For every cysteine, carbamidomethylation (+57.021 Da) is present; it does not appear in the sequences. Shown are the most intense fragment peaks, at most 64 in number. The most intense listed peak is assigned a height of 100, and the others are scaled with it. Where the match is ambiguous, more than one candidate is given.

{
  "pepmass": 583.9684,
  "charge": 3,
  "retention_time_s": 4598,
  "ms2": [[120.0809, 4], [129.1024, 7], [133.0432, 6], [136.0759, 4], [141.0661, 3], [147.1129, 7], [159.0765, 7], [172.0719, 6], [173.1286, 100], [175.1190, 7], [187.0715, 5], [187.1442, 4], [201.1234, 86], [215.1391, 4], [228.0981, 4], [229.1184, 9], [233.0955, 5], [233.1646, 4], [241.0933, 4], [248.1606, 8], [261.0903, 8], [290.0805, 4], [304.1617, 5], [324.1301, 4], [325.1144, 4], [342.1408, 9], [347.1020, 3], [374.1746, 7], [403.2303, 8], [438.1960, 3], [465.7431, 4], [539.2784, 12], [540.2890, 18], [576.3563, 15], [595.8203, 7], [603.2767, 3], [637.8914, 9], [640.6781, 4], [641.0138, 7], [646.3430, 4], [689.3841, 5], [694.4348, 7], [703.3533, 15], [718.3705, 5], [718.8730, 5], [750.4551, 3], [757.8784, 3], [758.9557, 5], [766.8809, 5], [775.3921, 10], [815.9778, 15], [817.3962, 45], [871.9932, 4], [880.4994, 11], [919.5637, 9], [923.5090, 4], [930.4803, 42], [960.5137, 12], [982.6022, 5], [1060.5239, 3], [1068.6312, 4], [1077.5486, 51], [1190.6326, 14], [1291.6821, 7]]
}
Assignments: y1 at 175.1190 | y2 at 304.1617 | y3 at 403.2303 | y4 at 540.2890 | y5 at 703.3533 | y6 at 817.3962 | y7 at 930.4803 | y7^2+ at 465.7431 | y8 at 1077.5486 | y8^2+ at 539.2784 | y9 at 1190.6326 | y9^2+ at 595.8203 | y10 at 1291.6821 | y10^2+ at 646.3430 | y12^2+ at 718.3705 | y13^2+ at 775.3921 | b2 at 201.1234 | y8-NH3 at 1060.5239 | y13-NH3^2+ at 766.8809 | a2 at 173.1286 | NG internal at 172.0719 | TL-CO internal at 187.1442 | TL internal at 215.1391 | VE internal at 229.1184 | immonium F at 120.0809 | immonium Y at 136.0759 | y12^2+ isotope at 718.8730
Shortlist:
1. TVNGSTLFINYHVER - firm
PTMs: none | Calculated mass: 1748.8846 Da | Matched intensity: 68% | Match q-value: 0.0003 | Protein's organism: Saccharomyces cerevisiae | Order not fixed by the main ion series: T1-V2, G4-S5

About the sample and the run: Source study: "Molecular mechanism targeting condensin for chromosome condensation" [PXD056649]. The origin of the sample is Saccharomyces cerevisiae. The sample: material: recombinant full-length Sgo1 with condensin holo-complex; treatment: BS3 crosslinking; extract: gel band, GluC then trypsin digest. Protein digestion was performed with trypsin. Data were collected on Orbitrap Fusion Lumos.